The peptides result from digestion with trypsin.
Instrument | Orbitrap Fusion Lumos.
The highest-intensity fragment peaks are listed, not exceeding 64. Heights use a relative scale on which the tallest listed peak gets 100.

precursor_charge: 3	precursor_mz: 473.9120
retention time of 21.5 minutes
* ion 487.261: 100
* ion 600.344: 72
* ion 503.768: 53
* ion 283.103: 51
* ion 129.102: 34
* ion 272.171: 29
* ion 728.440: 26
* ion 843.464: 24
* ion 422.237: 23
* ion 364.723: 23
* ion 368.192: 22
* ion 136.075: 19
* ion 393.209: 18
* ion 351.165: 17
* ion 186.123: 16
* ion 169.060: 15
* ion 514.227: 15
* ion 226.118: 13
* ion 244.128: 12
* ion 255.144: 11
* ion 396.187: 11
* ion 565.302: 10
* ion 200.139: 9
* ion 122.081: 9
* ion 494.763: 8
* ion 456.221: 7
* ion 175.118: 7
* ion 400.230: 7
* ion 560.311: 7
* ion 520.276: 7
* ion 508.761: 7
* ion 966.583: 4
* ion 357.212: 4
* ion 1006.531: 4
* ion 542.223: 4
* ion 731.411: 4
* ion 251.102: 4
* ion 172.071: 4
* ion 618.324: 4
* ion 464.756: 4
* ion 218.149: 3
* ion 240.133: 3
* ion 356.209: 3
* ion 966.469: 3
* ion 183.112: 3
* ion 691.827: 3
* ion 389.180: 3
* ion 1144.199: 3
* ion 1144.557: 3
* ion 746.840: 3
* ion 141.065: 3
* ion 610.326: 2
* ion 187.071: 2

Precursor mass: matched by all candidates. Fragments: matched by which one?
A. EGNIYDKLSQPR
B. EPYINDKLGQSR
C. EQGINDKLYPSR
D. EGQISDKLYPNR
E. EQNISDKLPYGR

(A)
b and y ions matched to peaks: 13 for A, 3 for B, 1 for C, 2 for D and 1 for E.

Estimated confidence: 99%
Annotation: y1 175.12 | y2 272.17 | y3 400.23 | y4 487.26 | y5 600.34 | y6 728.44 | y6^2 364.72 | y7 843.46 | y7^2 422.24 | y8 1006.53 | y8^2 503.77 | y9^2 560.31 | b2 187.07 | y2-NH3 255.14 | y6-NH3^2 356.21 | y8-H2O^2 494.76 | b2-H2O 169.06 | b3-H2O 283.10 | b4-H2O 396.19 | int. GN 172.07 | int. QP 226.12 | int. DK 244.13 | int. DKL 357.21 | int. IYDK 520.28 | imm. Y 136.08